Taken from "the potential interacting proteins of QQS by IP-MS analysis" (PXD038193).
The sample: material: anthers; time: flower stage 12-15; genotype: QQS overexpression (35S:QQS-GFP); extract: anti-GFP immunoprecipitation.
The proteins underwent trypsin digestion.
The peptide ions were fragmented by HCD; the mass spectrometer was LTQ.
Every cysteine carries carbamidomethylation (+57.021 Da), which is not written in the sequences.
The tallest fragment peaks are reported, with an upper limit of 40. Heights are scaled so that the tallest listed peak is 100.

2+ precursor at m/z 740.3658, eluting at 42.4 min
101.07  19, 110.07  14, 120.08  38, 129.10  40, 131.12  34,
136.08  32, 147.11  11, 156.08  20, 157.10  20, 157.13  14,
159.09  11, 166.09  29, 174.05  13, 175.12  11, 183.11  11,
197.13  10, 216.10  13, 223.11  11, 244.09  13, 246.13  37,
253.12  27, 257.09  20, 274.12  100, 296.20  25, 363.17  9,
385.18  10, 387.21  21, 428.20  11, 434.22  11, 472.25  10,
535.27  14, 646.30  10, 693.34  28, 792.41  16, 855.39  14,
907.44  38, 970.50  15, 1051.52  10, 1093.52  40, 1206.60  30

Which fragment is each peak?
147.11 → y1
434.22 → y4
535.27 → y5
693.34 → y7
792.41 → y8
907.44 → y9
1093.52 → y10
1206.60 → y11
274.12 → b2
387.21 → b3
129.10 → y1-H2O
246.13 → a2
159.09 → imm(W)

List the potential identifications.
ICLWDVSATATDK
Est. probability: 0.90
Not ruled out: none close